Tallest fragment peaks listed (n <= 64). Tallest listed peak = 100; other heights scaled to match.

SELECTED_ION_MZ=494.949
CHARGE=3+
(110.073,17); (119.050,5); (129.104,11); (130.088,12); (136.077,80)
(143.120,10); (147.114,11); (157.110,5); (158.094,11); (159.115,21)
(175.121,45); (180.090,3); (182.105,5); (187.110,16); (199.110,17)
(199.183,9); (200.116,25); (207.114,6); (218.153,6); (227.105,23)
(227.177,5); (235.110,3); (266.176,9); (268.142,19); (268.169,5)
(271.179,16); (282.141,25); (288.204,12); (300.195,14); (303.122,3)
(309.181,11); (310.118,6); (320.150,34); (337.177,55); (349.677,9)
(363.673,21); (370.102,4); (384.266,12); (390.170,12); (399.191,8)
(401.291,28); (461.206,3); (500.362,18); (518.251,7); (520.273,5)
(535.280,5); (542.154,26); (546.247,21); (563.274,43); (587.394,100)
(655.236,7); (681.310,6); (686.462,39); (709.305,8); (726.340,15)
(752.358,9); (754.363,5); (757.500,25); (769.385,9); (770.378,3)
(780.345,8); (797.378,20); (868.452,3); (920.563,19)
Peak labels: nothing assigned
Likeliest peptide: none found
Precursor neutral mass: 1481.825 Da

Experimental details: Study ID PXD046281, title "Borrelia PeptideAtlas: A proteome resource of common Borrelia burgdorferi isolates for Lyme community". Taxonomy: Borreliella burgdorferi. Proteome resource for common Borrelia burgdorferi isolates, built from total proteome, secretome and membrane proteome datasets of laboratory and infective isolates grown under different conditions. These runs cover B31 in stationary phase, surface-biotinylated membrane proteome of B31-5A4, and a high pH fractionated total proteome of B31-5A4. The sample: strain: B31; time: stationary phase; method: Q Exactive.